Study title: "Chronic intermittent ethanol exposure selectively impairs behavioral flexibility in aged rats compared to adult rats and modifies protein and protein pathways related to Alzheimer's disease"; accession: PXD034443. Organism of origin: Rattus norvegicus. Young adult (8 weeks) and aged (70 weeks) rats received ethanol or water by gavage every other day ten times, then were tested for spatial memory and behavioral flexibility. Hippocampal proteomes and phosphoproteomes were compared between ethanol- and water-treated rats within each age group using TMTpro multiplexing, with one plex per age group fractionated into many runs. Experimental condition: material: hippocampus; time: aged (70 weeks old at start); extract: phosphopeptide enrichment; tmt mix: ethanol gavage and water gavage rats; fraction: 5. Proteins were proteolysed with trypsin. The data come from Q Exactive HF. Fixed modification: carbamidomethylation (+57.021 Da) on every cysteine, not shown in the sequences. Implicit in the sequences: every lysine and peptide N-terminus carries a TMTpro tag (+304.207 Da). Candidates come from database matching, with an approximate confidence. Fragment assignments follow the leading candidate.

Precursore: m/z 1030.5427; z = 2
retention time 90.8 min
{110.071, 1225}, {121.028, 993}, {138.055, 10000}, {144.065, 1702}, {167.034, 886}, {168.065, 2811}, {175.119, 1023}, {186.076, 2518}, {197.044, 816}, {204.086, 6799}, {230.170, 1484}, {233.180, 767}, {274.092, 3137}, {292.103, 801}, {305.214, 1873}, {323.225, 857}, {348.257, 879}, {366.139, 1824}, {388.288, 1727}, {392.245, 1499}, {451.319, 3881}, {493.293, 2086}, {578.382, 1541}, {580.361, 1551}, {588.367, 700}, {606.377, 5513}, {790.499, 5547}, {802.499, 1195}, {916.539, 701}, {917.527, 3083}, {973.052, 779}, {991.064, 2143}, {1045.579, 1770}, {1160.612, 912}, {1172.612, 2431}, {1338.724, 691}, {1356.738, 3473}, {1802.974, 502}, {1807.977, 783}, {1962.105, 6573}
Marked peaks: 451.319 (y(1) +K), 580.361 (y(2) +E), 790.499 (y(4) +PL), 392.245 (b(1) +S), 493.293 (b(2) +T), 606.377 (b(3) +L), 802.499 (b(5) +PV), 917.527 (b(6) +D), 916.539 (y(6)-H3PO4), 1045.579 (y(7)-H3PO4), 1160.612 (y(8)-H3PO4), 1356.738 (y(10)-H3PO4), 588.367 (b(3)-H2O), 1172.612 (b(9)-H3PO4), 578.382 (a(3)), 305.214 (intact tag)
Call: STLPVDEGS[+79.9663]PLEK
Probability: 99%
Could also be: none
Precursor mass error: -1.3 ppm
Cleavages seen: 8 of 12
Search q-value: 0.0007
Protein match: Microtubule-associated protein 4 (Map4, Q5M7W5)
Location: 610-622
Organism: Rattus norvegicus
Order not fixed by the main ion series: P4-V5, E7-S9, P10-L11